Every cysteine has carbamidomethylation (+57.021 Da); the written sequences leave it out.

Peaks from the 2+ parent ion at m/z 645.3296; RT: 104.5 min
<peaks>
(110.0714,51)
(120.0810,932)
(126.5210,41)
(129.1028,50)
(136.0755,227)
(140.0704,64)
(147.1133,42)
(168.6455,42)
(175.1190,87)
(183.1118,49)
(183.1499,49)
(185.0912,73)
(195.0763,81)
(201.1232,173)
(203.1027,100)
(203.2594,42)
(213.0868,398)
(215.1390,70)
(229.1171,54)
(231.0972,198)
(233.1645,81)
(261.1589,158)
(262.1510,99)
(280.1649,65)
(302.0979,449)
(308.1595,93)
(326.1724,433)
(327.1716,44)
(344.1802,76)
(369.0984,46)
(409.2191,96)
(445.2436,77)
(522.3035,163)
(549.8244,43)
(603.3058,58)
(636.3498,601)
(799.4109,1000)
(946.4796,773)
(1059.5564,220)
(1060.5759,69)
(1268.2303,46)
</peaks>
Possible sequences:
1) ETLFYNLFSR | near certain, 99%
Precursor error: -0.4 ppm
Bonds covered: 8 of 9
What each peak is: 120.08 imm(F) | 136.08 imm(Y) | 175.12 y_1 | 203.10 a_2 | 213.09 b_2-H2O | 215.14 TL internal | 231.10 b_2 | 233.16 LF-CO internal | 261.16 LF internal | 262.15 y_2 | 326.17 b_3-H2O | 344.18 b_3 | 409.22 y_3 | 522.30 y_4 | 636.35 y_5 | 799.41 y_6 | 946.48 y_7 | 1059.56 y_8

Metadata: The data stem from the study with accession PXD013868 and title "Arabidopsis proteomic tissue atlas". The specimen is from Arabidopsis thaliana. Protein digestion was performed with trypsin. Measured on Q Exactive HF (HCD).